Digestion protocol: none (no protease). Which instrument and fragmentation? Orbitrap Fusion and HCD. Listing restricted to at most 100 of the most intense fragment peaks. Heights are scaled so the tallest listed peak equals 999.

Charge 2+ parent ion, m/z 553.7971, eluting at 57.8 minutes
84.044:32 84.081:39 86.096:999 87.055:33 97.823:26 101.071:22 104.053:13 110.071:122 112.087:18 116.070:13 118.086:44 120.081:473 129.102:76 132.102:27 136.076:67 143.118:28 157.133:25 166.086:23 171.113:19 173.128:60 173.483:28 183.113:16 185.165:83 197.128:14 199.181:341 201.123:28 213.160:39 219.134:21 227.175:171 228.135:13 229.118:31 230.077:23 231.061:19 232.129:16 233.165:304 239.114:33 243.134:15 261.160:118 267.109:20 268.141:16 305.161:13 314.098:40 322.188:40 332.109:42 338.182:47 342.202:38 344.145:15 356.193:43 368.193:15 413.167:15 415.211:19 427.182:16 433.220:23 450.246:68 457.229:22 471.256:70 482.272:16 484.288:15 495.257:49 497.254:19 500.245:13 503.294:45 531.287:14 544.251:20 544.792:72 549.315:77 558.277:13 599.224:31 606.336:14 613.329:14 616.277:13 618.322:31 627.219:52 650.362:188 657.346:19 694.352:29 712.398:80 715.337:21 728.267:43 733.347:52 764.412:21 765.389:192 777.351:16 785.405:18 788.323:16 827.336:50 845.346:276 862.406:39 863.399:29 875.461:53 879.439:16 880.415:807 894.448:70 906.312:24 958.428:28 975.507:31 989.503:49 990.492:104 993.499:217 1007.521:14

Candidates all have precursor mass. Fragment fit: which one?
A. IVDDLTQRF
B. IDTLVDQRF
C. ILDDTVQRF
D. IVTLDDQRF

Choice C (ILDDTVQRF). b and y ions matched in the spectrum: 10 for A, 9 for B, 16 for C and 10 for D.

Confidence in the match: 99%
Explained peaks: 84.044 immonium Q-NH3, 86.096 immonium L/I, 101.071 immonium Q, 112.087 immonium R-NH3, 120.081 immonium F, 166.086 y1, 173.128 internal-TV-CO, 183.113 internal-TV-H2O, 199.181 a2, 201.123 internal-TV, 227.175 b2, 228.135 internal-VQ, 229.118 internal-LD, 231.061 internal-DD, 305.161 y2-NH3, 314.098 internal-DDT-H2O, 322.188 y2, 332.109 internal-DDT, 342.202 b3, 344.145 internal-LDD, 433.220 y3-NH3, 450.246 y3, 457.229 b4, 471.256 b8++, 497.254 y8++, 544.792 parent-H2O++, 549.315 y4, 558.277 b5, 650.362 y5, 657.346 b6, 765.389 y6, 785.405 b7, 862.406 y7-H2O, 880.415 y7, 993.499 y8